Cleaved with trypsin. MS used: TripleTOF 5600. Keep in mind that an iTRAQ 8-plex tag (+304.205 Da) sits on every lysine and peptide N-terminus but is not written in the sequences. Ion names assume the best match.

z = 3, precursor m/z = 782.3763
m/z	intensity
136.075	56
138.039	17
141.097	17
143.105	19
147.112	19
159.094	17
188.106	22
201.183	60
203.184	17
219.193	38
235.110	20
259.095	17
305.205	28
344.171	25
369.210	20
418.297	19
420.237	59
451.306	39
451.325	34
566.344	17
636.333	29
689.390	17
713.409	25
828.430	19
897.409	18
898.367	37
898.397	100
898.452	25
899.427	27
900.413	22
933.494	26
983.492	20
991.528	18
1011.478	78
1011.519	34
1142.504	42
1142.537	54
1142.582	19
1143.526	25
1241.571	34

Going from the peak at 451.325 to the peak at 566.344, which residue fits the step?
Measured gap 115.019 versus residue mass 115.027: a match to aspartate (D).

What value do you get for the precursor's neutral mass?
(m/z − 1.00728) × 3 = 2344.107 Da.

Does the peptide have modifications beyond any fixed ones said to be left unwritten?
Negative.

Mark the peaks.
451.325,y1 +K
566.344,y2 +D
713.409,y3 +F
828.430,y4 +D
420.237,b1 +D
898.397,b5
1011.478,b6 +L
1142.537,b7 +M
1241.571,b8 +V
636.333,b3-H2O
983.492,a6
136.075,Imm-Y

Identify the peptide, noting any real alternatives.
DFSEDLMVLYDFDK [99%]

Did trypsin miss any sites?
Missed cleavages: none.

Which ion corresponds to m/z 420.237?
It is b1 at m/z 420.237: the first residue (D), charge 1+.

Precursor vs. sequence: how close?
Calculated m/z 782.3992 implies an error of -29.3 ppm.

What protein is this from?
Thioredoxin domain-containing protein (Ahy_B01g052327, A0A445APB3), residues 193 to 206 (not unique: other genes encoding it, 1).